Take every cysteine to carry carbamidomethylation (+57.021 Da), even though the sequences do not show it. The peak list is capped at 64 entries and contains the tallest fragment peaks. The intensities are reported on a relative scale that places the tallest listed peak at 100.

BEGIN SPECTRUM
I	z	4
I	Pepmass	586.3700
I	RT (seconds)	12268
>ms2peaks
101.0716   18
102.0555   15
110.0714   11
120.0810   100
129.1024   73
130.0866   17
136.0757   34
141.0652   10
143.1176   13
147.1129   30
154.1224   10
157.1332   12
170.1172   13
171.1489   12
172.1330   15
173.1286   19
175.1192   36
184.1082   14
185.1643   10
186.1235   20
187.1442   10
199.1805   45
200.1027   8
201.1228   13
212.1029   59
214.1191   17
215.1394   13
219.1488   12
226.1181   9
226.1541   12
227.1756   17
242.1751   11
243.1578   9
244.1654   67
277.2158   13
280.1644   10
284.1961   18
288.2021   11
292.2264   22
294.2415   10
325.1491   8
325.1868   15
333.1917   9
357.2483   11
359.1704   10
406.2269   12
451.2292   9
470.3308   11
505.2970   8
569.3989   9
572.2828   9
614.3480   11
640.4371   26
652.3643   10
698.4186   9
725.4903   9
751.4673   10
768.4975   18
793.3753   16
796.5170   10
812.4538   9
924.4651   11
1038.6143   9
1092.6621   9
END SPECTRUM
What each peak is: 101.07: imm Q, 129.10: y1-H2O, 130.09: y1-NH3, 147.11: y1, 199.18: a2, 226.15: y2-H2O, 227.18: b2, 244.17: y2, 284.20: b3, 325.19: LPN internal, 357.25: y3, 470.33: y4, 569.40: y5, 640.44: y6, 725.49: b7, 751.47: y7-NH3, 768.50: y7, 796.52: b8, 1038.61: b11, 1092.66: y10
Ranking: {"LLGKVTIAQGGVLPNIQAVLLPK": "near certain, 99%"}
PTMs: none; Molecular formula: C109H192N28O28; Intensity explained: 38%; Neutral mass: 2341.451 Da
Probably mixed in: VGGFPNFLSNAFVSTAK [z=3] - 214.12: b3, 406.23: y4, 505.30: y5, 572.28: b6, 652.36: y6

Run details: Species of origin: Homo sapiens. Recorded for this sample: material: peripheral blood mononuclear cells; treatment: inflammatory stimulation; extract: nuclear proteins; method: Q Exactive LC-MS/MS. Digestion was done with trypsin. MS2 fragmentation method: HCD.